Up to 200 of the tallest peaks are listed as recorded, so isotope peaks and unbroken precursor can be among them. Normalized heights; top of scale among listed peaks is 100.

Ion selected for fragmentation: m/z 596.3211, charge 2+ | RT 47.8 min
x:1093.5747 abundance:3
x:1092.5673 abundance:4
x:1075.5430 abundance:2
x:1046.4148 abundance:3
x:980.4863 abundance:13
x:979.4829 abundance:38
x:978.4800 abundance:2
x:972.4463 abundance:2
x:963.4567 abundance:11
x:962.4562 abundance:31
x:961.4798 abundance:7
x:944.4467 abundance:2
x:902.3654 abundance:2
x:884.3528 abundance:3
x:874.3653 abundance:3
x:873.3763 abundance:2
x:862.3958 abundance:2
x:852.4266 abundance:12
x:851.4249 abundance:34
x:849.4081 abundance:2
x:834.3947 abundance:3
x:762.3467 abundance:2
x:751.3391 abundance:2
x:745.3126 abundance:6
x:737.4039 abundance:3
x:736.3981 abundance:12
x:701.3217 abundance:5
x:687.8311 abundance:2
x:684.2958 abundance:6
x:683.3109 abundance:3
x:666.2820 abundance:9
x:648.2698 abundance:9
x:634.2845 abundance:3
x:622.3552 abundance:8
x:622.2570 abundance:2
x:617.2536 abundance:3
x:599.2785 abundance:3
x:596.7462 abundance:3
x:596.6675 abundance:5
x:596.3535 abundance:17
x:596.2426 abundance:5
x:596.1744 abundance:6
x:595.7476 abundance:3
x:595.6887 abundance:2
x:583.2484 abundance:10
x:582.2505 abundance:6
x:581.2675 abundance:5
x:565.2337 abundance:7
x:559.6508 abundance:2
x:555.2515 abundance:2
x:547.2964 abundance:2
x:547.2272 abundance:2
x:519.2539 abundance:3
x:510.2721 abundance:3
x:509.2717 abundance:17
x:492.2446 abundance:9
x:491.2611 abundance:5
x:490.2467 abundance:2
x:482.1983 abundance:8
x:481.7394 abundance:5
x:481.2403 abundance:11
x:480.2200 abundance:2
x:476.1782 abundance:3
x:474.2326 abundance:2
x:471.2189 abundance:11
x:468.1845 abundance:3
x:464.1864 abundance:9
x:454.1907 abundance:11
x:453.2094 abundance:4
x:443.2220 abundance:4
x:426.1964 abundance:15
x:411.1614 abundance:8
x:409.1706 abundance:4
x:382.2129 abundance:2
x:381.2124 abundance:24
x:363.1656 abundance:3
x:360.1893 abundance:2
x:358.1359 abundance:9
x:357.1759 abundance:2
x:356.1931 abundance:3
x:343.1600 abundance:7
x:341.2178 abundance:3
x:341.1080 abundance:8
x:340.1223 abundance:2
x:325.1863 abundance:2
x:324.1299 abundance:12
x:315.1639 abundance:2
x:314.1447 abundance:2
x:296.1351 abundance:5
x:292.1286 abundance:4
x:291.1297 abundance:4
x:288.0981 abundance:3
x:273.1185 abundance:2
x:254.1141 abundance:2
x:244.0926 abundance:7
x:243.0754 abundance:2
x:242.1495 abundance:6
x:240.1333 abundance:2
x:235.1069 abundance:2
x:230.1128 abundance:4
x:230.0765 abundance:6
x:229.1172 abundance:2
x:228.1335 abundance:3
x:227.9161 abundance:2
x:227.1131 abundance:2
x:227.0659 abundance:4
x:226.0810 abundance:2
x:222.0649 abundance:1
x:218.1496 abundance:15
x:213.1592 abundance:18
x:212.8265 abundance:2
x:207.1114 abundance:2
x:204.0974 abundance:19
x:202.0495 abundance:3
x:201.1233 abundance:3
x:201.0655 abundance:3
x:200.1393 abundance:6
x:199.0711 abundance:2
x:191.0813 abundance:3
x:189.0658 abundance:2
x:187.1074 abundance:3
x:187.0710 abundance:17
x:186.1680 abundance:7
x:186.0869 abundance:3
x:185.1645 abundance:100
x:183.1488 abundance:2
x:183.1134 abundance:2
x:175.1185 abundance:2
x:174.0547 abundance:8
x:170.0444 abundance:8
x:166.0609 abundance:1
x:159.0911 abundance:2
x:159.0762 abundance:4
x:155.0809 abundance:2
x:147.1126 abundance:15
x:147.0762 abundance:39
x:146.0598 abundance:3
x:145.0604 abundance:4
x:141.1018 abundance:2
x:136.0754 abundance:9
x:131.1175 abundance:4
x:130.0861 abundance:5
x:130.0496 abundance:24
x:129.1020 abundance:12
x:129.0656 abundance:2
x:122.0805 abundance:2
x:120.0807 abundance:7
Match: VIQDNIQYAK
Match confidence: firm, 99%
Elemental formula: C53H86N14O17
Intensity explained: 53%
Protein: Nop domain-containing protein (AXG93_3105s1200, A0A176WKQ4)
Position in protein: 293-302
Order not shown by the fragments: none
Identified fragments:
- 147.1126: y(1)
- 218.1496: y(2)
- 381.2124: y(3)
- 509.2717: y(4)
- 622.3552: y(5)
- 736.3981: y(6)
- 851.4249: y(7)
- 979.4829: y(8)
- 490.2467: y(8)++
- 1092.5673: y(9)
- 213.1592: b(2)
- 341.2178: b(3)
- 129.1020: y(1)-H2O
- 130.0861: y(1)-NH3
- 200.1393: y(2)-H2O
- 201.1233: y(2)-NH3
- 491.2611: y(4)-H2O
- 492.2446: y(4)-NH3
- 360.1893: y(6)-NH3++
- 834.3947: y(7)-NH3
- 961.4798: y(8)-H2O
- 962.4562: y(8)-NH3
- 481.2403: y(8)-H2O++
- 1075.5430: y(9)-NH3
- 185.1645: a(2)
- 207.1114: internal YA-CO
- 228.1335: internal NI
- 230.0765: internal DN
- 235.1069: internal YA
- 242.1495: internal IQ
- 244.0926: internal QD
- 292.1286: internal QY
- 343.1600: internal DNI
- 356.1931: internal NIQ
- 357.1759: internal IQD
- 358.1359: internal QDN
- 363.1656: internal QYA
- 471.2189: internal IQDN
- 519.2539: internal NIQY
- 136.0754: Imm-Y
- 186.1680: a(2) M+1
- 382.2129: y(3) M+1
- 481.7394: y(8)-H2O++ M+1
- 510.2721: y(4) M+1
- 737.4039: y(6) M+1
- 852.4266: y(7) M+1
- 963.4567: y(8)-NH3 M+1
- 980.4863: y(8) M+1
- 1093.5747: y(9) M+1

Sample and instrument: Biological source: Marchantia polymorpha. enzyme=trypsin. Fragmentation by HCD; spectra measured on Orbitrap Exploris 480.